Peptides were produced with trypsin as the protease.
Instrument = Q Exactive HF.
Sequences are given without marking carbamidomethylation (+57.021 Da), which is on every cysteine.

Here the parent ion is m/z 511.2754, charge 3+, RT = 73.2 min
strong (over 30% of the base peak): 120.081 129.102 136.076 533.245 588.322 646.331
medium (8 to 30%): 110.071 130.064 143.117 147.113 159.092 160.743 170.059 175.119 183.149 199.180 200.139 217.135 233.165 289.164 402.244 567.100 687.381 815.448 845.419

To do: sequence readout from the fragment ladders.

Precursor (3+) at m/z 511.2754: neutral mass 1530.804 Da.

The y series is read from the C-terminus and starts from water plus a proton (19.018):
y1 175.119: +156.101 = R
y? 289.164: +114.045 = perhaps N, or G + G
y? 402.244: +113.080 = L/I
y? 588.322: +186.078 = W
y? 687.381: +99.059 = V
y? 815.448: +128.067 = Q
From: last y ion; to: whole peptide (MH+); difference: 716.36 = residues left unassigned

Reading from the N-terminal end, the b series starts at a proton (1.007):
b? 533.245: +532.238 = residues left unassigned
b? 646.331: +113.086 = L/I
b? 845.419: +199.088 = maybe A + Q; order not shown

Across the two ladders, b 646.331 to the complement of y 815.448: 71.04 = A

The steps fix {532.238}LAQVWL{114.045}R, where a mass stands for residues that they leave open. L = Leu or Ile.

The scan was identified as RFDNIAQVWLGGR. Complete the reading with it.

RFDN weighs 532.239, for the gap of 532.238.
GG weighs 114.043, for the gap of 114.045.
Peptide mass: 1530.806 Da (calculated).

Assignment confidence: 0.99
Fragment assignments: {"F immonium": 120.081, "W immonium": 159.092, "y1": 175.119, "y3": 289.164, "y4": 402.244, "b4": 533.245, "y5": 588.322, "b5": 646.331, "y6": 687.381, "y7": 815.448, "b7": 845.419}